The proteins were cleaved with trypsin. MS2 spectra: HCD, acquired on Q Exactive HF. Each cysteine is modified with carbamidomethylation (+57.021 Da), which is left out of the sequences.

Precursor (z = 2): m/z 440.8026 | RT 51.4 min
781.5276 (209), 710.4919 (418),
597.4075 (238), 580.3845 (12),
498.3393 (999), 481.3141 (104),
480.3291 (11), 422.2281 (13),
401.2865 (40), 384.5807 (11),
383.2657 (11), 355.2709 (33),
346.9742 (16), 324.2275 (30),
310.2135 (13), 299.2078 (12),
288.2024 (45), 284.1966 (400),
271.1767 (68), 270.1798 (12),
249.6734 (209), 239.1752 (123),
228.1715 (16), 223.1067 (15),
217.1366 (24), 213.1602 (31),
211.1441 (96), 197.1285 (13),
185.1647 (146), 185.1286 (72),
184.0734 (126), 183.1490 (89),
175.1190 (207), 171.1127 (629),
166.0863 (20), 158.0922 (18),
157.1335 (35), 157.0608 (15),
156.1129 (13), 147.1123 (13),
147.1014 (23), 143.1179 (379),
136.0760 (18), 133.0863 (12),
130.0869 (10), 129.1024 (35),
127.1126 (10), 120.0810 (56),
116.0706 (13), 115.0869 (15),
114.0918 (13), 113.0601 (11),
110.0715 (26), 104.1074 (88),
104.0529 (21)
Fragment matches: 175.1190 -> y1, 288.2024 -> y2, 401.2865 -> y3, 498.3393 -> y4, 249.6734 -> y4^2+, 597.4075 -> y5, 299.2078 -> y5^2+, 710.4919 -> y6, 781.5276 -> y7, 171.1127 -> b2, 284.1966 -> b3, 383.2657 -> b4, 158.0922 -> y1-NH3, 271.1767 -> y2-NH3, 480.3291 -> y4-H2O, 481.3141 -> y4-NH3, 580.3845 -> y5-NH3, 143.1179 -> a2, 355.2709 -> a4, 157.1335 -> internal AL-CO, 183.1490 -> internal PI-CO, 185.1286 -> internal AL, 185.1647 -> internal LV-CO, 197.1285 -> internal VP, 211.1441 -> internal PI, 213.1602 -> internal LV, 310.2135 -> internal LVP, 324.2275 -> internal PIL
Peptide: VALVPILR
Match probability: 99%
Modified residues: none | Chemical formula: C42H77N11O9 | Error: +0.1 ppm | Neutral mass: 879.591 Da